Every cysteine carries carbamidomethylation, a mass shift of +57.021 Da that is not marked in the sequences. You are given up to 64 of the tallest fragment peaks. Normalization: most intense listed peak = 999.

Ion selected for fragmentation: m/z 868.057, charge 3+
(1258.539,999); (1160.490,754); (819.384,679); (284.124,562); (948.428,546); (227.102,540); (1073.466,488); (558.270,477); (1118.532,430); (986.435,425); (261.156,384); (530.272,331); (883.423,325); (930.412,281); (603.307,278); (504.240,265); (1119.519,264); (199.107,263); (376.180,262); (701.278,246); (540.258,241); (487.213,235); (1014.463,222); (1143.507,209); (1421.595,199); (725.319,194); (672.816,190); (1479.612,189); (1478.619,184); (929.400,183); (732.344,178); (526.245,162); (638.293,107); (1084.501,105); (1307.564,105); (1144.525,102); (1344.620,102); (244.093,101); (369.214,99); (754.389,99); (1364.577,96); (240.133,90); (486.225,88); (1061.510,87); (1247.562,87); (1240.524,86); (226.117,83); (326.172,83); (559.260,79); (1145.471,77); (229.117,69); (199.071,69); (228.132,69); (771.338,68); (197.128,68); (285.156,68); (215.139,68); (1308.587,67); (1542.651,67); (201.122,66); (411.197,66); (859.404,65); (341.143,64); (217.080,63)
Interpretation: LGYSHPVEMEDPEGLESEVQDNK, very high, 99%
PTMs: none; Formula: C110H168N28O43S; Matched intensity: 72%; Cleavages seen: 16 of 22; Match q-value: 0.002; Neutral mass: 2601.149 Da; Specificity: one end was not made by the enzyme; Order not fixed by the main ion series: L1-H5, P6-V7, N22-K23
Fragment ions: 197.128 PV internal; 199.071 ES-H2O internal; 199.107 PE-CO internal; 201.122 VE-CO internal; 217.080 ES internal; 227.102 PE internal; 228.132 VQ internal; 229.117 VE internal; 244.093 QD internal; 261.156 y2; 284.124 PEG internal; 326.172 PVE internal; 376.180 y3; 486.225 y4-H2O; 487.213 y4-NH3; 504.240 y4; 526.245 PEGLE internal; 530.272 a5; 540.258 b5-H2O; 558.270 b5; 603.307 y5; 672.816 y12 2+; 701.278 PVEMED internal; 732.344 y6; 754.389 b7; 771.338 b14 2+; 819.384 y7; 883.423 b8; 930.412 y8-H2O; 948.428 y8; 1014.463 b9; 1061.510 y9; 1118.532 y10; 1119.519 y10 M+1; 1143.507 b10; 1144.525 b10 M+1; 1240.524 b11-H2O; 1247.562 y11; 1258.539 b11; 1344.620 y12

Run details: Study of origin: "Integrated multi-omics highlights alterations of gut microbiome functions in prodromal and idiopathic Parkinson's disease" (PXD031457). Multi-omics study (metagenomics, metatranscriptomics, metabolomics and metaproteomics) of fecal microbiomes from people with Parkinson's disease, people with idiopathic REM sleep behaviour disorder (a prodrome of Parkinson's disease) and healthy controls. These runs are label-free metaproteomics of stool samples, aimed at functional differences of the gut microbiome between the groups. The sample: organism: human gut metagenome; material: feces. Digestion enzyme: trypsin. Instrument | Q Exactive HF.